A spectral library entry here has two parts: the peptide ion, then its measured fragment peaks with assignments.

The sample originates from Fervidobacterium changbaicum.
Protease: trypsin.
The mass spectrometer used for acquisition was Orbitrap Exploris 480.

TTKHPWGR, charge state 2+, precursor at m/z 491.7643
[129.1022]=999, [130.0865]=161, [136.0759]=80, [145.0607]=68, [147.1128]=103, [157.0971]=81,
[158.0930]=32 = y1-NH3, [173.0559]=123, [173.1287]=73, [175.1054]=49 = a2, [175.1199]=77 = y1, [201.1230]=57,
[203.1030]=52 = b2, [217.0819]=30, [226.1180]=62 = b4-NH3++, [226.5592]=178, [229.1198]=42, [230.1509]=83,
[231.1239]=337, [244.0933]=50, [244.1295]=82, [248.0700]=66, [258.1426]=58 = y4++, [269.1614]=41,
[272.1247]=78, [275.2085]=32, [276.1019]=42, [277.1053]=51, [284.1395]=33, [303.2135]=36,
[317.6640]=55, [326.6694]=171 = y5++, [331.2015]=31 = b3, [346.1803]=67, [355.1858]=36, [390.7145]=68 = y6++,
[404.7191]=42, [406.2157]=29, [418.2196]=51 = y3, [433.2295]=75, [433.7318]=79, [441.2435]=58 = y7++,
[450.2462]=214 = b4-H2O, [452.2270]=57, [460.7453]=38, [466.2765]=64, [482.2375]=48, [482.7501]=57 = parent-H2O++,
[498.2470]=52 = y4-NH3, [515.2723]=960 = y4, [563.2668]=51, [580.3203]=182, [581.2726]=90, [581.3126]=74,
[634.3209]=39, [652.3292]=394 = y5, [691.3575]=95, [692.3420]=113, [709.3637]=503, [780.4220]=141 = y6,
[808.4205]=51 = b7, [809.4506]=42, [852.4090]=30, [853.4126]=43
Estimated confidence: almost certain

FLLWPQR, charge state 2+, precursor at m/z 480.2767
[120.0808]=894 = Imm-F, [129.1025]=53, [136.0762]=56, [147.1127]=51, [155.0823]=57, [159.0913]=117 = Imm-W,
[166.2917]=47, [169.1343]=54, [175.1190]=143 = y1, [183.1492]=152, [185.0925]=67, [187.1452]=131,
[197.1282]=242, [211.1444]=84, [215.1387]=69, [226.5425]=999, [226.5744]=250, [233.1647]=658 = a2,
[233.1926]=65, [243.1348]=73, [244.1660]=56, [261.1603]=367 = b2, [264.1363]=43, [296.1986]=130,
[337.2249]=116, [338.2288]=300, [339.6191]=48, [365.2172]=98, [366.2212]=302, [381.2112]=141,
[383.2059]=150 = y3-NH3, [400.2296]=529 = y3, [451.3123]=325, [586.3091]=437 = y4, [699.3917]=600 = y5, [812.4917]=80
Estimated confidence: almost certain

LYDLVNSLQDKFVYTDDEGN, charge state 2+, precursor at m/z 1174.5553
[133.0612]=191 = y1, [136.0761]=281 = Imm-Y, [150.9765]=64, [190.0816]=88 = y2, [226.1224]=58, [226.5375]=919,
[226.5693]=794, [229.1189]=81 = int(DL), [229.1548]=142, [231.0616]=99 = int(DD), [231.9239]=57, [237.0970]=75,
[245.0762]=111 = int(DE), [249.1597]=238 = a2, [265.1167]=74 = int(YT), [277.1533]=145 = b2, [301.1141]=90 = y3-H2O, [302.0979]=89 = y3-NH3,
[319.1228]=67 = y3, [328.1862]=133 = int(DLV), [332.1117]=144, [360.1056]=91 = int(DDE), [392.1811]=999 = b3, [417.1212]=99 = y4-NH3,
[459.2634]=64, [461.1497]=94 = int(TDDE), [477.2791]=82, [491.2532]=104 = int(YDLV), [492.2504]=68, [495.1726]=93 = int(YTDD),
[505.1778]=57, [505.2669]=264 = b4, [549.1775]=73 = y5, [604.3354]=82 = b5, [606.2067]=65, [618.3284]=99,
[650.2238]=106 = y6, [796.2724]=68 = y7-NH3, [805.4153]=85 = b7, [813.2889]=138 = y7, [833.4297]=70, [840.3672]=69,
[918.4952]=100 = b8, [932.4927]=95, [1019.5988]=76, [1161.5867]=104 = b10, [1436.7286]=199 = b12, [1535.7938]=193 = b13,
[1536.8042]=250 = b13 13C, [1630.7477]=74 = y14
Estimated confidence: almost certain

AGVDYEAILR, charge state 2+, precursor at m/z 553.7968
[120.0805]=131, [129.0656]=145 = b2, [129.1019]=279 = int(GV-CO), [130.0496]=31, [130.0859]=47, [136.0754]=185 = Imm-Y,
[143.1179]=58, [147.1122]=61, [148.0604]=121, [157.0968]=74 = int(GV), [159.0761]=44, [159.0903]=63,
[159.1125]=100, [171.0767]=33, [171.1129]=41, [175.1184]=193 = y1, [183.1124]=65, [187.1073]=92 = int(VD-CO),
[188.1030]=44, [199.1799]=267 = int(IL-CO), [200.1396]=36 = a3, [212.1016]=46, [215.1024]=103 = int(VD), [216.0975]=52,
[219.0971]=50, [226.5375]=84, [226.5693]=71, [227.1753]=188 = int(IL), [228.1343]=123 = b3, [244.1658]=55,
[251.1017]=77, [258.1439]=33, [271.1761]=41 = y2-NH3, [272.1242]=85 = int(GVD), [288.2026]=80 = y2, [293.1136]=38 = int(YE),
[331.1971]=42, [343.1616]=94 = b4, [401.2842]=70 = y3, [408.1421]=37 = int(DYE), [439.2226]=43, [472.3232]=291 = y4,
[479.1742]=65 = int(DYEA), [526.2494]=70, [563.7891]=35, [573.3027]=42, [587.3154]=37, [601.3651]=341 = y5,
[637.2816]=42, [651.3138]=49, [654.3114]=46, [686.3851]=51, [743.3974]=69, [744.4075]=89,
[764.4278]=532 = y6, [767.3903]=97, [807.4055]=72, [856.4864]=37, [861.4500]=56 = y7-H2O, [879.4545]=999 = y7,
[891.4741]=48, [978.5278]=58 = y8, [993.5617]=32, [1035.5438]=85 = y9
Estimated confidence: almost certain

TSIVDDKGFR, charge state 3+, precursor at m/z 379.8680
[120.0805]=526 = Imm-F, [129.1019]=999, [130.0860]=196, [136.0757]=601, [141.1024]=160, [143.0816]=85,
[143.1170]=103, [147.1125]=426, [157.1336]=134, [158.0920]=82 = y1-NH3, [161.0922]=342 = a2, [169.0967]=121,
[171.1144]=73, [173.1282]=615, [175.1194]=272 = y1, [178.0532]=193, [185.1644]=332, [189.0861]=129 = b2,
[199.1804]=204, [201.1239]=316, [210.0245]=121, [212.1371]=80, [222.5152]=76, [226.5437]=545,
[243.1335]=76, [251.1012]=297, [262.1503]=279, [267.9598]=93, [268.9590]=77, [271.1744]=88,
[274.1172]=82, [276.1012]=108, [286.1743]=83, [288.2017]=431, [294.1816]=108, [303.1762]=223,
[311.6682]=290 = y5++, [351.2034]=116, [362.8058]=184, [369.1815]=144 = y6++, [373.1748]=90, [401.1653]=87,
[408.2193]=371, [409.2285]=73, [410.2200]=80, [418.7150]=247 = y7++, [458.2438]=90, [469.2506]=74,
[475.2577]=107 = y8++, [479.2306]=332, [480.2410]=93, [486.2574]=178, [507.3042]=260 = y4, [519.2559]=101,
[531.2889]=151, [537.2596]=150, [545.2861]=232, [591.3074]=226, [622.3280]=177 = y5, [662.3430]=245,
[668.3367]=100, [737.3520]=519 = y6, [781.4138]=81, [836.4239]=388 = y7
Estimated confidence: almost certain

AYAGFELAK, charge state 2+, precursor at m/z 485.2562
[120.0806]=217 = Imm-F, [129.1021]=151 = y1-H2O, [130.0863]=50 = y1-NH3, [136.0755]=999 = Imm-Y, [143.1185]=13, [147.1130]=129 = y1,
[175.1191]=33, [177.1020]=22 = int(GF-CO), [183.1496]=57, [185.1653]=14, [197.1284]=23, [199.1804]=39,
[200.1387]=22 = y2-H2O, [201.1236]=23 = y2-NH3, [205.0974]=50 = int(GF), [207.1126]=854 = a2, [210.0256]=13, [215.1392]=52 = int(EL-CO),
[218.1494]=85 = y2, [226.5307]=49, [226.5623]=178, [227.1746]=95, [229.1548]=88, [231.1136]=16,
[235.1072]=199 = b2, [242.1861]=17, [243.1345]=14 = int(EL), [251.1503]=20, [258.1441]=28, [260.1967]=98,
[276.1345]=43 = int(AGF), [277.1198]=48 = int(FE), [278.1166]=17, [283.1439]=27, [306.1439]=16 = b3, [331.2332]=81 = y3,
[332.2274]=14, [334.1386]=74 = int(GFE), [350.2174]=18, [365.1851]=14, [373.2809]=29, [377.1812]=27,
[387.1682]=24, [390.2064]=16, [405.1769]=123 = int(AGFE), [442.2738]=15, [447.2245]=31 = int(GFEL), [460.2752]=52 = y4,
[472.2560]=14, [473.2407]=27, [476.2131]=15, [490.2646]=47, [518.2606]=61, [544.2791]=17,
[561.3047]=27, [607.3416]=31 = y5, [664.3655]=158 = y6, [713.3286]=24, [735.4024]=381 = y7, [741.3334]=23,
[758.2939]=15, [871.3745]=16, [898.4767]=20, [926.4995]=14
Estimated confidence: almost certain